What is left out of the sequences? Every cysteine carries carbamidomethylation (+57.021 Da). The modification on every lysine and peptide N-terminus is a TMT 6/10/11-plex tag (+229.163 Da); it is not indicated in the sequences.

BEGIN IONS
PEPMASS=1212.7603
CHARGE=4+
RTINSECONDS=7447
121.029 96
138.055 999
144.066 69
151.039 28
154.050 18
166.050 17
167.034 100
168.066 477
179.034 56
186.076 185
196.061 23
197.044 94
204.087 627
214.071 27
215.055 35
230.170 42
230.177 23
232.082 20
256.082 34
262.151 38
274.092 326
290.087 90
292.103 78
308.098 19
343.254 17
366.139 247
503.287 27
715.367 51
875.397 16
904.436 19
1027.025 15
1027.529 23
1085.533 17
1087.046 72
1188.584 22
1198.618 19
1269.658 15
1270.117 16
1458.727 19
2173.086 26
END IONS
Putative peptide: LCPDCPLLAPLN[Glycan:HexNAc5Hex6NeuAc2NeuGc1]DSR at M+1, probability 90%
Molecular formula: C190[13C]4H317N30[15N]O106S2
Theoretical neutral mass: 4845.9914 Da
Intensity explained: 84%
Source protein: Alpha-2-HS-glycoprotein (AHSG, P12763)
Organism: Bos taurus
Observed mass: 4847.012 Da (M+1 peak)
Order taken from the database: P3-D4, P6-L7, P10-D13, S14-R15
Peak assignments: 262.151 y2+ | 343.254 b1+ | 503.287 b2+ | 715.367 b4+ | 875.397 b5+ | 1085.533 b7+ | 1198.618 b8+ | 1269.658 b9+ | 138.055 ox HexNAc fragment | 144.066 ox HexNAc fragment | 168.066 ox HexNAc-2H2O | 186.076 ox HexNAc-H2O | 204.087 ox HexNAc | 274.092 ox NeuAc-H2O | 290.087 ox NeuGc-H2O | 292.103 ox NeuAc | 308.098 ox NeuGc | 366.139 ox HexHexNAc | 1087.046 Y1++ | 1188.584 Y2++ | 2173.086 Y1+ | 230.170 whole tag

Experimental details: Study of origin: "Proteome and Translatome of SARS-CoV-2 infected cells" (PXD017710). Species of origin: Homo sapiens. Sample conditions: run type: fraction series; material: cells; fraction: 3. Peptides were produced with trypsin as the protease. Note that the data were acquired on Q Exactive HF with HCD fragmentation.